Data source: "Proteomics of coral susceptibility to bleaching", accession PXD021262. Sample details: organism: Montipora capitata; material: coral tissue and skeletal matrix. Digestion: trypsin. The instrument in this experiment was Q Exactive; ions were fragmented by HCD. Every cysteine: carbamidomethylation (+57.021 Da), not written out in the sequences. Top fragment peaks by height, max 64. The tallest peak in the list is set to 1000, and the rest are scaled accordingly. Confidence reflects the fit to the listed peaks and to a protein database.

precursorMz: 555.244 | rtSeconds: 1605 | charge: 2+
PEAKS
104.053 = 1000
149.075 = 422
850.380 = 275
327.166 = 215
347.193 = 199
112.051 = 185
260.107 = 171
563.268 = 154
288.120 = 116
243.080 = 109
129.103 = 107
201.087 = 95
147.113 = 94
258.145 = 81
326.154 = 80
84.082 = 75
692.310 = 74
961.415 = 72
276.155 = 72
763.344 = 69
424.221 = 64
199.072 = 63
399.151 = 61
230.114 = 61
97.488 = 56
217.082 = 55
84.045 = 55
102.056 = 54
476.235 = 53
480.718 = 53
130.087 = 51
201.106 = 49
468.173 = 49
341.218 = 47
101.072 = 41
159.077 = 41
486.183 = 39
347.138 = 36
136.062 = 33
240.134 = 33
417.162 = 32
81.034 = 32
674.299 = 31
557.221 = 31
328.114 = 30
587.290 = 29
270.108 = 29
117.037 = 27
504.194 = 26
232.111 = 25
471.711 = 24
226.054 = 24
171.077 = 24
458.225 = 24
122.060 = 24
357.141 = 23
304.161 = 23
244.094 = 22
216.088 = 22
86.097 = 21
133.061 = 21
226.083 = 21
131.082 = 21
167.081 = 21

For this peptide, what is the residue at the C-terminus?
Lysine (K)

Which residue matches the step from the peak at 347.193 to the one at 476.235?
The gap comes to 129.042. The residue that fits is glutamate (E), residue mass 129.043.

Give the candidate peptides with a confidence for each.
MQSAESEAEK (confident)

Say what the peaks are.
  147.113 y(1)
  276.155 y(2)
  347.193 y(3)
  476.235 y(4)
  563.268 y(5)
  692.310 y(6)
  763.344 y(7)
  850.380 y(8)
  260.107 b(2)
  347.138 b(3)
  129.103 y(1)-H2O
  130.087 y(1)-NH3
  258.145 y(2)-H2O
  458.225 y(4)-H2O
  674.299 y(6)-H2O
  961.415 y(9)-NH3
  480.718 y(9)-H2O 2+
  243.080 b(2)-NH3
  232.111 a(2)
  131.082 internal SA-CO
  159.077 internal SA
  199.072 internal ES-H2O
  201.087 internal AE
  217.082 internal ES
  270.108 internal SAE-H2O
  288.120 internal SAE
  417.162 internal AESE
  84.045 immonium E-H2O
  84.082 immonium K-NH3
  101.072 immonium Q
  102.056 immonium E
  104.053 immonium M